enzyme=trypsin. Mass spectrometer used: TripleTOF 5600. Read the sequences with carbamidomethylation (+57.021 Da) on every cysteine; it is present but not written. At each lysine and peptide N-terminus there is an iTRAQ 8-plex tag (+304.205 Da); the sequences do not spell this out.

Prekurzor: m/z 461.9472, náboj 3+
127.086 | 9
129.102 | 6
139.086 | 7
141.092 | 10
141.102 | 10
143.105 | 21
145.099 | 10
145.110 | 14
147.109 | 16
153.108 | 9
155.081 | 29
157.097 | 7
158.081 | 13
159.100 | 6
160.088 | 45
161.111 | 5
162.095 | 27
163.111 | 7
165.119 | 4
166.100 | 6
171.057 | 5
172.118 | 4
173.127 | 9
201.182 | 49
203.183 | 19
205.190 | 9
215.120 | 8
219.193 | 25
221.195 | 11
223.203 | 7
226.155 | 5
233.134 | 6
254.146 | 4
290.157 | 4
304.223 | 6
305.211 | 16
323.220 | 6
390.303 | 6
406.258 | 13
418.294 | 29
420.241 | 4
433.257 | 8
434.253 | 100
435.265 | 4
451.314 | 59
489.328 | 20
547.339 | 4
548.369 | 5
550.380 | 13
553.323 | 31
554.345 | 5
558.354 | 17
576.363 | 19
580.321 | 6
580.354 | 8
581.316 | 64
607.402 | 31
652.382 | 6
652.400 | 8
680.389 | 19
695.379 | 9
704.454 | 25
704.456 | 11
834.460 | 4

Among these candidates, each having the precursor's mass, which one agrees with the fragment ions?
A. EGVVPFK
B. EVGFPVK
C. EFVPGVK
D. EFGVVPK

Best fit: C

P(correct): 99%
Annotation:
- 254.146: int. VPG
- 305.211: cleaved tag
- 406.258: a_1
- 434.253: b_1
- 451.314: y_1
- 550.380: y_2
- 553.323: a_2
- 581.316: b_2
- 607.402: y_3
- 652.400: a_3
- 680.389: b_3
- 704.456: y_4
- 834.460: b_5